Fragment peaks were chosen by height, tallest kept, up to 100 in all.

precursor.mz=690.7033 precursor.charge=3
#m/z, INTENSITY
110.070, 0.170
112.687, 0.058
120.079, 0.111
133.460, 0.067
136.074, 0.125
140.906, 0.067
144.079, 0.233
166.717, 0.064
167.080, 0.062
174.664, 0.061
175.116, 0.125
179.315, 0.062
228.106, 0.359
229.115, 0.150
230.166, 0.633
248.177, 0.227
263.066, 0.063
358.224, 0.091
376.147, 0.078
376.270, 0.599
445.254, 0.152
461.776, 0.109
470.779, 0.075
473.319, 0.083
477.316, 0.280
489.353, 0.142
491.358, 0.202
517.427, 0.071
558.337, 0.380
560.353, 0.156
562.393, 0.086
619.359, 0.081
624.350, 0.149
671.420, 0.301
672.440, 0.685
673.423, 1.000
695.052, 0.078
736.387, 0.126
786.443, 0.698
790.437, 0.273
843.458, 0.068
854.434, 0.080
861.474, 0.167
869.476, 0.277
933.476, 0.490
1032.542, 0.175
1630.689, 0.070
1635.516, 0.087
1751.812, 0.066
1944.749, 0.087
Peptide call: (tmt)-QSIIDM(ox)VLATEM(ox)TK(tmt)
How sure: 0.99
Calculated mass: 2069.1154 Da
Protein match: High affinity cAMP-specific and IBMX-insensitive 3',5'-cyclic phosphodiesterase 8A (Pde8a, O88502)
Residues whose order the peaks leave open: L8-A9, T10-E11
Peak assignments: 786.443: b5 | 230.166: tag ion | 376.270: y1 | 933.476: b6 | 558.337: b3 | 671.420: b4 | 477.316: y2 | 869.476: b6-CH4SO | 790.437: y5-CH4SO | 1032.542: b7 | 861.474: y6-CH4SO | 560.353: y3-CH4SO | 445.254: b2 | 624.350: y3 | 358.224: b1 | 854.434: y5 | 376.147: int. IDM(ox)

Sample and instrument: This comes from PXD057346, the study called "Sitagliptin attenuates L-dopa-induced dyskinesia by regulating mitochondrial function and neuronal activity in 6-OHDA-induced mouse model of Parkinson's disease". Sample from Mus musculus. Experimental condition: run type: fraction series; material: striatum; mixed conditions: vehicle + L-dopa and sitagliptin + L-dopa; fraction: fraction 09. The digesting enzyme was trypsin. Fragmentation by HCD; spectra measured on Orbitrap Exploris 240.